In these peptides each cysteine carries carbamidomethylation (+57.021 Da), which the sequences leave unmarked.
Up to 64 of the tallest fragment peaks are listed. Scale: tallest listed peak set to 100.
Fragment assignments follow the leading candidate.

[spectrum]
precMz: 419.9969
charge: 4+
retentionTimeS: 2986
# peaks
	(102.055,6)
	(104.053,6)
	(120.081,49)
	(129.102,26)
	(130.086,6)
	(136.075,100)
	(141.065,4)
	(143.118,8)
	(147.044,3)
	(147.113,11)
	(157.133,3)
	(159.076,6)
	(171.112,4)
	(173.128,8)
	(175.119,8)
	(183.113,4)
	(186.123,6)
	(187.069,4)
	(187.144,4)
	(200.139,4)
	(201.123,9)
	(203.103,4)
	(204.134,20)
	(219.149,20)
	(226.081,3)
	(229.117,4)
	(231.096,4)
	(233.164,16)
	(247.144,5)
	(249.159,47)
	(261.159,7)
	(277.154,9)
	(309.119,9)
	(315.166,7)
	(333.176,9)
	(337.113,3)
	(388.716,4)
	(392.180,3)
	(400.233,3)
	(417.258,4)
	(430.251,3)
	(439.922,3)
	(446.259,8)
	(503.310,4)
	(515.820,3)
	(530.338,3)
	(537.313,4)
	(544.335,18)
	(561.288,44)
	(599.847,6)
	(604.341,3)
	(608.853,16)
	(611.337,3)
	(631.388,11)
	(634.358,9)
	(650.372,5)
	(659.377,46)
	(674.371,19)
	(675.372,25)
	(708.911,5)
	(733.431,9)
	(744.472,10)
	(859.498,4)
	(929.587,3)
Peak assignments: 175.119 [y1], 417.258 [y3], 530.338 [y4], 631.388 [y5], 744.472 [y6], 929.587 [y8], 515.820 [y9++], 544.335 [y10++], 608.853 [y11++], 659.377 [y12++], 439.922 [y12+++], 708.911 [y13++], 261.159 [b2], 400.233 [y3-NH3], 599.847 [y11-H2O++], 650.372 [y12-H2O++], 233.164 [a2], 102.055 [E immonium], 120.081 [F immonium]
Candidate peptides:
  IFVTEGTGKITINKR: 0.99
Modified residues: none; Formula: C75H129N21O22; Calculated mass: 1675.9621 Da; Precursor mass error: -2.1 ppm; Protein: Small ribosomal subunit protein uS9 (rpsI, A0A139LT84); Species: Bacteroides intestinalis; Neutral mass: 1675.958 Da; Order not shown by the fragments: I1-F2, G8-K9, N13-K14

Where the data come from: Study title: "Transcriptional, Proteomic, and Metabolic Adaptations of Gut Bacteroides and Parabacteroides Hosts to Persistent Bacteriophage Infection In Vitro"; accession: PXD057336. Cleaved with trypsin. Instrument and fragmentation method: Orbitrap Exploris 480, HCD.